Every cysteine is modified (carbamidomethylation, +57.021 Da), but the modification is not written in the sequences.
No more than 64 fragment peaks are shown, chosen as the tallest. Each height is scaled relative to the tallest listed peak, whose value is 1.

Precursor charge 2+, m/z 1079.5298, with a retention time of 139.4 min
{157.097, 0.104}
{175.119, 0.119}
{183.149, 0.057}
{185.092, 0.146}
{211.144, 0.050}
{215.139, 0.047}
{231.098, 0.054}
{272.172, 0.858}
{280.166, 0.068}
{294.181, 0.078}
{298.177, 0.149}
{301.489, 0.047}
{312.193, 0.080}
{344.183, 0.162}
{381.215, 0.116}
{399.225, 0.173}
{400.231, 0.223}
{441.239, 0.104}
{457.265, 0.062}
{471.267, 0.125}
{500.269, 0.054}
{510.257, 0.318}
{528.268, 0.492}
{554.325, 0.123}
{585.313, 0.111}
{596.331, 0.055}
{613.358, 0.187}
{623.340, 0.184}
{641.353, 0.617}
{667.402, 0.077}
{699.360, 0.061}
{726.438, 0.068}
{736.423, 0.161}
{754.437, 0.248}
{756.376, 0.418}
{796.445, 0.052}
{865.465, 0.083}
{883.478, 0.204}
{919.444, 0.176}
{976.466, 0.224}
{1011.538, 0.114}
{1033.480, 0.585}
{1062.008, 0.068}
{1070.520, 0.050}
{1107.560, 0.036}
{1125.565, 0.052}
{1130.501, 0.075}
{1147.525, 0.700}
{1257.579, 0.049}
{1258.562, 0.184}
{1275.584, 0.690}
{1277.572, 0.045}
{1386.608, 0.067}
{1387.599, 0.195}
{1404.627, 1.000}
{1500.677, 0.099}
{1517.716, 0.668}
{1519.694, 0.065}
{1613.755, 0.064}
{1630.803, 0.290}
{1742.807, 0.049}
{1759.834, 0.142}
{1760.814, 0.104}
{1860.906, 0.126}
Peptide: SPITELLEQNGGYGNNAQPR (confident)
Mods: none
Calculated monoisotopic mass: 2157.0451 Da
Precursor error: -0.0 ppm
Explained intensity: 94%
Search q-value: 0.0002
From protein: Cyclin-G-associated kinase (GAK, A0A8V0YRN4)
Protein's organism: Gallus gallus
Neutral mass: 2157.045 Da
Interpreted peaks: {"a2": 157.097, "y1": 175.119, "PI-CO internal": 183.149, "b2": 185.092, "PI internal": 211.144, "IT internal": 215.139, "TE internal": 231.098, "y2": 272.172, "b3-H2O": 280.166, "PIT-H2O internal": 294.181, "b3": 298.177, "PIT internal": 312.193, "ITE internal": 344.183, "b4-H2O": 381.215, "b4": 399.225, "y3": 400.231, "PITE internal": 441.239, "ITEL internal": 457.265, "y4": 471.267, "b5-H2O": 510.257, "b5": 528.268, "y5": 585.313, "a6": 613.358, "b6-H2O": 623.340, "b6": 641.353, "PITELL internal": 667.402, "y6": 699.360, "a7": 726.438, "b7-H2O": 736.423, "b7": 754.437, "y7": 756.376, "b8-H2O": 865.465, "b8": 883.478, "y8": 919.444, "y9": 976.466, "b9": 1011.538, "y10": 1033.480, "parent-H2O++": 1070.520, "b10-H2O": 1107.560, "y11-NH3": 1130.501, "y11": 1147.525, "y12-NH3": 1258.562, "y12": 1275.584, "y13-H2O": 1386.608, "y13-NH3": 1387.599, "y13": 1404.627, "y14-NH3": 1500.677, "y14": 1517.716, "y15-NH3": 1613.755, "y15": 1630.803, "y16-NH3": 1742.807, "y16": 1759.834, "y17": 1860.906}

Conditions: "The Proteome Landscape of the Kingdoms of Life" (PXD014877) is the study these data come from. Sample conditions: organism: Gallus gallus; fraction: high-pH fraction 7. The protein sample was treated with trypsin for digestion. The instrument in this experiment was Q Exactive; ions were fragmented by HCD.